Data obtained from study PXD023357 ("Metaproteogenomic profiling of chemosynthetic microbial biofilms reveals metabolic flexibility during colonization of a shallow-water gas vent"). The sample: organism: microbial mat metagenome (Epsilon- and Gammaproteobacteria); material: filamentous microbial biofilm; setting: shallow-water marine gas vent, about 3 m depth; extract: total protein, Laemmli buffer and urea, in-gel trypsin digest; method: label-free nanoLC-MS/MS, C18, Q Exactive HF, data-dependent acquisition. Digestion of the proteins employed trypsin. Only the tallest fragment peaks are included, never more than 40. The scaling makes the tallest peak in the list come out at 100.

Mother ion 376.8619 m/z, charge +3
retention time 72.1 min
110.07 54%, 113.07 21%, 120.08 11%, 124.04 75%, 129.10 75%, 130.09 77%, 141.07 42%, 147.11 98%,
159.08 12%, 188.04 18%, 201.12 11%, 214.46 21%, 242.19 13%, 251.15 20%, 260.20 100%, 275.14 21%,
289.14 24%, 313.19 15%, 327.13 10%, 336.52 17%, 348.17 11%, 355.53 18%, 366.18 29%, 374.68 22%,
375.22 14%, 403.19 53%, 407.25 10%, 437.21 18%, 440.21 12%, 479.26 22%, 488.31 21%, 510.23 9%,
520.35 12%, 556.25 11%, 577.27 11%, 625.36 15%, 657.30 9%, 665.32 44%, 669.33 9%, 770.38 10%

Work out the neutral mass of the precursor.
Multiplying (m/z − 1.00728) by 3 gives a neutral mass of 1127.564 Da.

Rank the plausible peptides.
GM[Oxidation]GELHLDIK (confidence 99%)

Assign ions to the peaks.
260.20 (y2), 147.11 (y1), 130.09 (y1-NH3), 129.10 (y1-H2O), 110.07 (imm. H), 141.07 (b2-CH4SO), 366.18 (int(HLD)), 479.26 (int(LHLD)), 488.31 (y4), 355.53 (parent-CH4SO+++), 437.21 (int(GELH)), 625.36 (y5), 313.19 (y5++), 375.22 (y3), 242.19 (y2-H2O), 440.21 (b5-CH4SO), 577.27 (b6-CH4SO), 327.13 (b4-CH4SO)

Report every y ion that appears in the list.
y1, y2, y3, y4 and y5.